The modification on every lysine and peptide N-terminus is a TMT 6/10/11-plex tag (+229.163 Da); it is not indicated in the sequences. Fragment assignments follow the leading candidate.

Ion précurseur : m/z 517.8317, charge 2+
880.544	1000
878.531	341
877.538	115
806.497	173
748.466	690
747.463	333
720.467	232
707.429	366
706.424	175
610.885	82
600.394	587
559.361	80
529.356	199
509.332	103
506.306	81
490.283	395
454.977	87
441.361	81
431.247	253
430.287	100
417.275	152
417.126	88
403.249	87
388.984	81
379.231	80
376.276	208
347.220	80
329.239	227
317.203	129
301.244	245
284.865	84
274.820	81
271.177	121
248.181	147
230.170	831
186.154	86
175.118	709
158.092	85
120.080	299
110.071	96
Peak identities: {"y1 +R": 175.118, "y4 +AFI": 506.306, "y6 +TV": 706.424, "b1 +V": 329.239, "b2 +T": 430.287, "b3 +V": 529.356, "b4 +A": 600.394, "b5 +F": 747.463, "y1-NH3": 158.092, "y2-NH3": 271.177, "a1": 301.244, "Imm-F": 120.080, "whole tag": 230.170}
Putative peptide: VTVAFIR (90%); VTVAFLR (5%)
Mass alone cannot separate the I and L versions.
PTMs: only the fixed ones; Theoretical neutral mass: 1033.6487 Da; Matched intensity: 43%; Cleavages seen: 6 of 6; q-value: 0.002; Order not fixed by the main ion series: none

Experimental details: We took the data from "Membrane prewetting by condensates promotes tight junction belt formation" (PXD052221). Organism: Canis lupus familiaris. APEX2 biotin-phenol labelling, SP3 digestion with trypsin, TMT10plex labelling, high-pH fractionation into 6 fractions, nanoLC on Orbitrap Fusion Lumos, data-dependent acquisition. Enzymatic digestion was performed using trypsin. Analysis was carried out on Orbitrap Fusion Lumos.